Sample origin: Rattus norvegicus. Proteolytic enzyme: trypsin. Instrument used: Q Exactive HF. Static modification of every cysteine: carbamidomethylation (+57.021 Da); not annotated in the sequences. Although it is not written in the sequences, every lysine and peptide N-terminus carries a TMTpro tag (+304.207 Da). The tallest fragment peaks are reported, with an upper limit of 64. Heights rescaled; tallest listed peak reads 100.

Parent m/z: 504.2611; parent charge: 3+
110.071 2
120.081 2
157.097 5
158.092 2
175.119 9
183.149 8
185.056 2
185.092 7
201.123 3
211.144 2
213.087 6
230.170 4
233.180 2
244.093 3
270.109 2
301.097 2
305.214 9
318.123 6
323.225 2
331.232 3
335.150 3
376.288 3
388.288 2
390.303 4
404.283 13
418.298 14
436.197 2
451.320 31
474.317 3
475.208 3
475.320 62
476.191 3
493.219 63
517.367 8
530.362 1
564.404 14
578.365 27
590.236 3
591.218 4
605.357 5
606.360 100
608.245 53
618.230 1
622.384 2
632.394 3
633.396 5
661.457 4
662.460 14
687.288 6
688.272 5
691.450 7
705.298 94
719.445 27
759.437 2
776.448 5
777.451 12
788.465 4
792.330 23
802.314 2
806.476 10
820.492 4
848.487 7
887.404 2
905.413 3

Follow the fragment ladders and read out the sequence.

A neutral mass of 1509.761 Da follows from the precursor at m/z 504.2611 with charge 3+.

y series, read from the C-terminus, starting from water plus a proton (19.018):
y1 175.119: +156.101 = R
y2 335.150: +160.031 = C(+57.02)
y3 436.197: +101.047 = T
y4 493.219: +57.022 = G
y5 608.245: +115.026 = D
y6 705.298: +97.053 = P
y7 792.330: +87.032 = S
y8 905.413: +113.083 = L/I
Remainder from the last y ion to MH+: 605.36 = a stretch of undetermined residues

Here is the b series, read from the N-terminus and starting from a proton (1.007):
b1 418.298: +417.291 = L/I with the terminal +304.21
b2 475.320: +57.022 = G
b3 606.360: +131.040 = M
b4 719.445: +113.085 = L/I
b5 806.476: +87.031 = S

The matching sequence is LGMLSPDGTCR, which has a calculated mass of 1509.760 Da. The masses do not tell L from I, so that choice is not read from the ladders.

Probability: 99%
Matched peaks:
157.097	int. SP-CO
158.092	y1-NH3
175.119	y1
185.092	int. SP
201.123	int. LS
213.087	int. PD
270.109	int. PDG
305.214	tag ion
318.123	y2-NH3
335.150	y2
390.303	a1
418.298	b1
436.197	y3
475.208	y4-H2O
475.320	b2
476.191	y4-NH3
493.219	y4
578.365	a3
590.236	y5-H2O
591.218	y5-NH3
606.360	b3
608.245	y5
687.288	y6-H2O
688.272	y6-NH3
691.450	a4
705.298	y6
719.445	b4
788.465	b5-H2O
792.330	y7
806.476	b5
887.404	y8-H2O
905.413	y8